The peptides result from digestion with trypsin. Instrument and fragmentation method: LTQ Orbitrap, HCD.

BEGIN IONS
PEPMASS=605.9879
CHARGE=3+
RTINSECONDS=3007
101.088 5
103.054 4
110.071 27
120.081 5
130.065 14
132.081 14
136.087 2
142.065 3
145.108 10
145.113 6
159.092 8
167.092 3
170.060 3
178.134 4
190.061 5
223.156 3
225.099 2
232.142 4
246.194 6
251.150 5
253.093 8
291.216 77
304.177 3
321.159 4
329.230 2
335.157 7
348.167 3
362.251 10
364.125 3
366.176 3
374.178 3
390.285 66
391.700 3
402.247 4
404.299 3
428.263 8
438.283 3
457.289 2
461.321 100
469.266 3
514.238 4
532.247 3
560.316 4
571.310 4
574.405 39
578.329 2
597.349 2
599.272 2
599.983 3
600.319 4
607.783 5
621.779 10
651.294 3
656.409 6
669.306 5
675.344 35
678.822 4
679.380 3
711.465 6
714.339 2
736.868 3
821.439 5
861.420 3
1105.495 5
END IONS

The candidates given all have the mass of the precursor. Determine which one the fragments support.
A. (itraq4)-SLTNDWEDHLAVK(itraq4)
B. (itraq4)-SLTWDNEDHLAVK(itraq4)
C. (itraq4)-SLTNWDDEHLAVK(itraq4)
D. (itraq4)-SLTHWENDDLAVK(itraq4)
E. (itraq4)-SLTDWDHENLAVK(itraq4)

Choice A, (itraq4)-SLTNDWEDHLAVK(itraq4).

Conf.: secure, 99%
What each peak is: 110.071 imm H | 145.108 cleaved tag | 159.092 imm W | 223.156 internal HL-CO | 225.099 internal DH-CO | 232.142 b1 | 251.150 internal HL | 253.093 internal DH | 291.216 y1 | 366.176 internal DHL | 390.285 y2 | 428.263 b3-H2O | 461.321 y3 | 469.266 y7-H2O(2+) | 560.316 b4 | 571.310 y8(2+) | 574.405 y4 | 599.983 precursor-H2O(3+) | 600.319 precursor-NH3(3+) | 621.779 b9(2+) | 675.344 b5 | 711.465 y5 | 861.420 b6 | 1105.495 b8